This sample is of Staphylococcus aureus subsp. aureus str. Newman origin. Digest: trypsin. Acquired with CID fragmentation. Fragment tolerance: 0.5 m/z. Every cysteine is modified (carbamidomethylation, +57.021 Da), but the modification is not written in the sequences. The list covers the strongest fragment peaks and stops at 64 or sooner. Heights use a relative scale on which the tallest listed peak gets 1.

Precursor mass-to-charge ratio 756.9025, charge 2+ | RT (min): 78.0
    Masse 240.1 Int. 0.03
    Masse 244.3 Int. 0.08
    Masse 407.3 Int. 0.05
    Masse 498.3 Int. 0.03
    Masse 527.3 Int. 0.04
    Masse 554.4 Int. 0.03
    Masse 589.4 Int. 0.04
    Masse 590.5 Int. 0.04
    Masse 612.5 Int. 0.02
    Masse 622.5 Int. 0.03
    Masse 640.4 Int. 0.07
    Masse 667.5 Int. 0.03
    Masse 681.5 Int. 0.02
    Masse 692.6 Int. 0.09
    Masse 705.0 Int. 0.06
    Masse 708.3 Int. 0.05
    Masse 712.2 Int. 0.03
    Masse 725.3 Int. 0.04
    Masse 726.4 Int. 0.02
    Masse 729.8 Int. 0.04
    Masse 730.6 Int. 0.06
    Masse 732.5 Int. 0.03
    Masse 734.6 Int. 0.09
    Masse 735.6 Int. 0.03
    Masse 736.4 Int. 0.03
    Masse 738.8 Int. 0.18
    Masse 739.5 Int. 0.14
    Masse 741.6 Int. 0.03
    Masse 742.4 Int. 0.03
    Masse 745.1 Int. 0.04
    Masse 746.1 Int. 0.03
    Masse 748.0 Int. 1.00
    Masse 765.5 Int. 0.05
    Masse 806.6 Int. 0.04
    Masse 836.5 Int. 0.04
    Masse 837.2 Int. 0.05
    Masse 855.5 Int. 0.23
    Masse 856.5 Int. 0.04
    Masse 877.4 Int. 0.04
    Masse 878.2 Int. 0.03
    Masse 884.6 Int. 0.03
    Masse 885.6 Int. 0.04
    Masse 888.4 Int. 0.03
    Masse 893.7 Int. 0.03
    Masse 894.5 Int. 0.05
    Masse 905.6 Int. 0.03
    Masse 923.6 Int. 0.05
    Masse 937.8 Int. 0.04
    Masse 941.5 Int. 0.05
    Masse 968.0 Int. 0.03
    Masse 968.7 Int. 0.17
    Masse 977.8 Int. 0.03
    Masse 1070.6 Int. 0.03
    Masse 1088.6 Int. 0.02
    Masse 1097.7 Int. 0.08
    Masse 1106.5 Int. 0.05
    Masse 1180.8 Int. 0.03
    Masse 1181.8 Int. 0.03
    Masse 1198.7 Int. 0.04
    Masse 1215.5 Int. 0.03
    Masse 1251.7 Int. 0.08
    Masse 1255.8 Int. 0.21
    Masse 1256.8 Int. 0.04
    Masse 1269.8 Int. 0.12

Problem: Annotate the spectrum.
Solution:
244.3  y2 +PK
407.3  y3 +Y
554.4  y4 +F
667.5  y5 +I
855.5  y7 +TS
968.7  y8 +I
1097.7  y9 +E
1198.7  y10 +T
1255.8  y11 +G
692.6  y12²⁺ +K
1269.8  b11
736.4  y6-H2O
1180.8  y10-H2O
527.3  b5-H2O
640.4  b6-H2O
941.5  b9-H2O
1088.6  b10-H2O
1251.7  b11-H2O
748.0  prec-H2O²⁺
856.5  y7 iso1
1256.8  y11 iso1

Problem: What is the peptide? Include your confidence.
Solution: EKGTEITSIFYPK
Conf.: 99%

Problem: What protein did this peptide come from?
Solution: nitric oxide dioxygenase (NWMN_0175, A0A0H3K6G1), residues 19 to 31.

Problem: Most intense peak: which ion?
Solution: m/z 748.0, ion prec-H2O²⁺, the whole peptide after loss of water.